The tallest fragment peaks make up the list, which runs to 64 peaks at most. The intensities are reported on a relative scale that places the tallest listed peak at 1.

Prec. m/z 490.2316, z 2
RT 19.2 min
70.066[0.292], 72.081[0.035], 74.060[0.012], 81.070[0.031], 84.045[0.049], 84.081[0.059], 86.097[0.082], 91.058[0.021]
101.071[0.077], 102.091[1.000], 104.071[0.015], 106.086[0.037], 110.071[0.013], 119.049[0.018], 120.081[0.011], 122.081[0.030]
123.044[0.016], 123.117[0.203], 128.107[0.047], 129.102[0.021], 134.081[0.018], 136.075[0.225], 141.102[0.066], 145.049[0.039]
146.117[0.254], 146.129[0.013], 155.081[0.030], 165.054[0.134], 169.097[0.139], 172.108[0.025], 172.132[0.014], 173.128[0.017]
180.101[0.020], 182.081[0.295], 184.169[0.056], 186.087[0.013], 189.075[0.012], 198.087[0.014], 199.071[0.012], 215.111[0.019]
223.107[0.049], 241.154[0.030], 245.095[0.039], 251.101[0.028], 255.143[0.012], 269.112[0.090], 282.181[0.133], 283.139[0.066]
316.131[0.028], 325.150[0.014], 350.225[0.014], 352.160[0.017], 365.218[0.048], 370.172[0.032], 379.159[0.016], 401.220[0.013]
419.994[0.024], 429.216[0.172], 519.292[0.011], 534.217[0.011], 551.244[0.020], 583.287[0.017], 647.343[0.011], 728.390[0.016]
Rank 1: PAIM[Oxidation]PGQSY (0.99)
Calculated monoisotopic mass: 978.4481 Da; Backbone bonds with an ion: 6 of 8; Precursor neutral mass: 978.449 Da; Residues the ladder does not order: P1-A2, P5-G6
Interpreted peaks:
mz,ion
70.066,immonium P
84.045,immonium Q-NH3
86.097,immonium L/I
101.071,immonium Q
136.075,immonium Y
141.102,a2+
169.097,b2+
182.081,y1+
251.101,y2-H2O+
269.112,y2+
282.181,b3+
283.139,int PGQ
365.218,b4-CH4SO+
370.172,int PGQS
379.159,y3-H2O+
401.220,a4+
429.216,b4+
519.292,b6-CH4SO+
534.217,y5-NH3+
551.244,y5+
583.287,b6+

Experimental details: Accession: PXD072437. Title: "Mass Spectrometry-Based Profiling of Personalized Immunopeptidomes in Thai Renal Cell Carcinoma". The sample comes from Homo sapiens. Sample conditions: material: kidney tumour tissue; clinical group: renal cell carcinoma; extract: HLA class I immunopeptides (W6/32 immunoprecipitation); fraction: 1. A protease was not used on the sample before the peptides were measured. Instrument for these spectra: Q Exactive HF.